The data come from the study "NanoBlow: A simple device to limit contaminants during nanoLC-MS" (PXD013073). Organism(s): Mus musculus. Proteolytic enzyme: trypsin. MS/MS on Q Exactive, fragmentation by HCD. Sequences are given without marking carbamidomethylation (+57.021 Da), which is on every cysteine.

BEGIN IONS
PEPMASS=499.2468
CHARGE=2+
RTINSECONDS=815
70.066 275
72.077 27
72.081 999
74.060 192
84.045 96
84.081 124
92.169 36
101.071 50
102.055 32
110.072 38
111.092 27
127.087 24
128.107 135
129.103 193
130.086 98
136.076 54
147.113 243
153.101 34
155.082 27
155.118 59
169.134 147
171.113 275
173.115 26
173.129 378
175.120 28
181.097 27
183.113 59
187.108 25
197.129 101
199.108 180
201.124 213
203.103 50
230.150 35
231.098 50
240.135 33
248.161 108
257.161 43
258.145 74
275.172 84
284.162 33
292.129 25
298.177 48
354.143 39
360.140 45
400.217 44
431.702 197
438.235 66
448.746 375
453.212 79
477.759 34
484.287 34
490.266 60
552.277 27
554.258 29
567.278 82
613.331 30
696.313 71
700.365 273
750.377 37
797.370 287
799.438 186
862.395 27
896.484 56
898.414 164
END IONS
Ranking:
1. VTTEEYQK - 99%
Formula: C43H68N10O17
Error: +2.7 ppm
Matched intensity: 53%
Backbone bonds with an ion: 6 of 7
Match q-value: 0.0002
Source protein: MICOS complex subunit Mic19 (Chchd3, Q9CRB9)
Protein's organism: Mus musculus
Measured neutral mass: 996.479 Da
Ion assignments: 72.081 immonium V, 74.060 immonium T, 84.045 immonium E-H2O, 84.081 immonium K-NH3, 101.071 immonium Q, 102.055 immonium E, 129.103 y1-H2O, 130.086 y1-NH3, 136.076 immonium Y, 147.113 y1, 173.129 a2, 183.113 b2-H2O, 201.124 b2, 203.103 int(TT), 231.098 int(TE), 257.161 y2-H2O, 258.145 y2-NH3, 275.172 y2, 284.162 b3-H2O, 292.129 int(YQ), 360.140 int(TEE), 438.235 y3, 567.278 y4, 797.370 y6, 898.414 y7
Likely interfering peptide: TPVSEHVTK [z=2] - 199.108 b2, 248.161 y2, 298.177 b3, 484.287 y4, 613.331 y5, 700.365 y6, 750.377 b7, 799.438 y7, 896.484 y8